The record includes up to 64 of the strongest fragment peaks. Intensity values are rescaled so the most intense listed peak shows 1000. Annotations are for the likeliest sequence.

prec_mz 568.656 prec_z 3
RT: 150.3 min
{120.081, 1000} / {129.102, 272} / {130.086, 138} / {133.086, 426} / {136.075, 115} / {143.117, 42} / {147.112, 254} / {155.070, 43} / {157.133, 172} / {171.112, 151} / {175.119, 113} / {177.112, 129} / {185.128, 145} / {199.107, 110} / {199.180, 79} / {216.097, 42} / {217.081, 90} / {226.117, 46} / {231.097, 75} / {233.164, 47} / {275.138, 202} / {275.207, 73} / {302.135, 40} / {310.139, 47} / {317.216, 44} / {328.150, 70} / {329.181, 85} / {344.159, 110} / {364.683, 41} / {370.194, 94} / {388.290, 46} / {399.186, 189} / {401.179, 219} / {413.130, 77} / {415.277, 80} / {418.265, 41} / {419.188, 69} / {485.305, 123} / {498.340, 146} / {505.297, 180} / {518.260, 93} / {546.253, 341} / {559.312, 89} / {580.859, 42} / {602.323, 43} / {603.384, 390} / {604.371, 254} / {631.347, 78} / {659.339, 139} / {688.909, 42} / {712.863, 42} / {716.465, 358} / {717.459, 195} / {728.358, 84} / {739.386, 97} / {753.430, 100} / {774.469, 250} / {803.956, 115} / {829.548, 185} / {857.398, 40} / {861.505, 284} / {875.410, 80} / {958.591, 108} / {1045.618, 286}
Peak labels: immonium F = 120.08, y1-H2O = 129.10, y1-NH3 = 130.09, y1 = 147.11, a2 = 171.11, b2 = 199.11, int SQ = 216.10, int SE = 217.08, int TE = 231.10, y2 = 275.21, int TEA = 302.14, b3-H2O = 310.14, b3 = 328.15, int LSQ = 329.18, y3 = 388.29, b4 = 399.19, y7^2 = 415.28, y4-H2O = 498.34, a5 = 518.26, b5 = 546.25, y5 = 603.38, a6 = 631.35, b6 = 659.34, y12^2 = 688.91, y6 = 716.47, b7-H2O = 728.36, y13^2 = 753.43, y14^2 = 803.96, y7 = 829.55, b8-H2O = 857.40, b8 = 875.41, y8 = 958.59, y9 = 1045.62
Shortlist:
1. PTEAFISELLSQLKK (confident, 99%)
Elemental formula: C78H130N18O24; Share of listed intensity explained: 58%; Cleavages seen: 13 of 14; Protein match: Protein phosphatase 1 regulatory subunit 14D (PPP1R14D, Q9NXH3); Residues: 122-136; Taxon: Homo sapiens; Measured neutral mass: 1702.946 Da

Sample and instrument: Species: Homo sapiens. Conditions of this sample: material: colon mucosal biopsy (sigmoid colon); clinical group: healthy; treatment: formalin-fixed paraffin-embedded; time: 0 min before stabilization; method: label-free nanoLC-MS/MS, Q Exactive Plus, positive HCD. Peptides were generated by digestion with trypsin. Peptide fragmentation: HCD.